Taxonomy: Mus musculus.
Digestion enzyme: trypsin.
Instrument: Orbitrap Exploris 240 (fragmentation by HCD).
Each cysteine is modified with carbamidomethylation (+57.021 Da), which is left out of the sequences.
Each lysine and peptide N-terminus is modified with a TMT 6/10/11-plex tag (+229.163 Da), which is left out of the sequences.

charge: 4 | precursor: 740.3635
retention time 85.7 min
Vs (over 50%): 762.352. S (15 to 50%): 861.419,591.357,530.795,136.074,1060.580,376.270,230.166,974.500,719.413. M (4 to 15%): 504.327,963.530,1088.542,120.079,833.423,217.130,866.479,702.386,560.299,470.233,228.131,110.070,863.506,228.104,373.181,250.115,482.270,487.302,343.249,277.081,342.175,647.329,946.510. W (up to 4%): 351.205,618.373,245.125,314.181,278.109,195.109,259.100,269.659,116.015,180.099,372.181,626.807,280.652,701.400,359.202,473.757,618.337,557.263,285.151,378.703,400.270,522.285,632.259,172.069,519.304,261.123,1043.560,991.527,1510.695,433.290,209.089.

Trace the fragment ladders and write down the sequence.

The precursor appears at m/z 740.3635 with charge 4+; its neutral mass is 2957.425 Da.

Starting from water plus a proton (19.018), the y series reads from the C-terminus:
y1 376.270: +357.252 = K(+229.16)
y2 504.327: +128.057 = Q
y3 591.357: +87.030 = S
y4 719.413: +128.056 = Q
y5 866.479: +147.066 = F
y6 963.530: +97.051 = P
y7 1060.580: +97.050 = P
Gap between the last y ion and the whole peptide (MH+): 1897.85 = unidentified residues

b ladder (N-terminus first), start = proton (1.007):
b1 343.249: +342.242 = L/I with the terminal +229.16
b2 400.270: +57.021 = G
b3 560.299: +160.029 = C(+57.02)
b4 647.329: +87.030 = S
b5 762.352: +115.023 = D
b6 861.419: +99.067 = V
b7 974.500: +113.081 = L/I
b8 1088.542: +114.042 = N

From b 1088.542, y 1060.580 and the neutral mass: 810.32 = unidentified residues

That gives LGCSDVLN(810.32 Da)PPFQSQK; these steps do not settle the rest. I and L are not distinguished.

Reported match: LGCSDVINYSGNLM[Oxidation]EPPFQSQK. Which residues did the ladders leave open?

YSGNLM[Oxidation]E accounts for the 810.32 gap (calc. 810.322).
Peptide mass: 2957.467 Da (calculated).

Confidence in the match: 0.99
Peaks accounted for: 120.079 [imm. F]; 136.074 [imm. Y]; 172.069 [GN internal]; 195.109 [PP internal]; 217.130 [PF-CO internal]; 228.131 [IN internal]; 230.166 [cleaved tag]; 245.125 [PF internal]; 250.115 [NY-CO internal]; 259.100 [SGN internal]; 261.123 [LM[Oxidation] internal]; 277.081 [M[Oxidation]E internal]; 278.109 [NY internal]; 285.151 [GNL internal]; 342.175 [PPF internal]; 343.249 [b1+]; 351.205 [y4-H2O++]; 372.181 [SGNL internal]; 373.181 [PFQ internal]; 376.270 [y1+]; 400.270 [b2+]; 470.233 [PPFQ internal]; 473.757 [y6-NH3++]; 482.270 [y6++]; 487.302 [y2-NH3+]; 504.327 [y2+]; 522.285 [y7-NH3++]; 530.795 [y7++]; 557.263 [PPFQS internal]; 560.299 [b3+]; 591.357 [y3+]; 647.329 [b4+]; 701.400 [y4-H2O+]; 702.386 [y4-NH3+]; 719.413 [y4+]; 762.352 [b5+]; 833.423 [a6+]; 861.419 [b6+]; 866.479 [y5+]; 946.510 [y6-NH3+]; 963.530 [y6+]; 974.500 [b7+]; 1043.560 [y7-NH3+]; 1060.580 [y7+]; 1088.542 [b8+]